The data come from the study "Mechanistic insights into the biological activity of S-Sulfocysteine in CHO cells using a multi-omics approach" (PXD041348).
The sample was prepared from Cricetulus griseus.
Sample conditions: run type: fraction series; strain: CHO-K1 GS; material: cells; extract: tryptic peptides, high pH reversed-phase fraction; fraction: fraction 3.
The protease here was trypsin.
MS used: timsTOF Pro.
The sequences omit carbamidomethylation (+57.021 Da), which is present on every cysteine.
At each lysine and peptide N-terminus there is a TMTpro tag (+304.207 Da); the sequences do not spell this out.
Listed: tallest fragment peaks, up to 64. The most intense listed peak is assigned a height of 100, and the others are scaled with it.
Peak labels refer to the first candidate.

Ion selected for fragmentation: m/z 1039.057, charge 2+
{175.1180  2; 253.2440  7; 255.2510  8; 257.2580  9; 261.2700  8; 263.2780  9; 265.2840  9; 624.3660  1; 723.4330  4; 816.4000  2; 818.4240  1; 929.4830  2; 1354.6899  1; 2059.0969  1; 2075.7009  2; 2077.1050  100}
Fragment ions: prec at 2077.11 | b4 at 723.43 | y7 at 816.40 | y1 at 175.12 | y8 at 929.48 | b3 at 624.37
Sequence: GYVVPNVDLPPLCSSR
ID confidence: strong, 90%
Alternatives: nothing close
Formula: C86[13C]7H150N22[15N]2O27S; Monoisotopic mass: 2076.0999 Da; Explained intensity: 67%; Source protein: Exosome complex component RRP43 (Exosc8, A0A061IL24); Protein positions: 77-92; Taxon: Cricetulus griseus; Observed mass: 2076.099 Da; Order taken from the database: G1-V3, P5-D8, P10-S15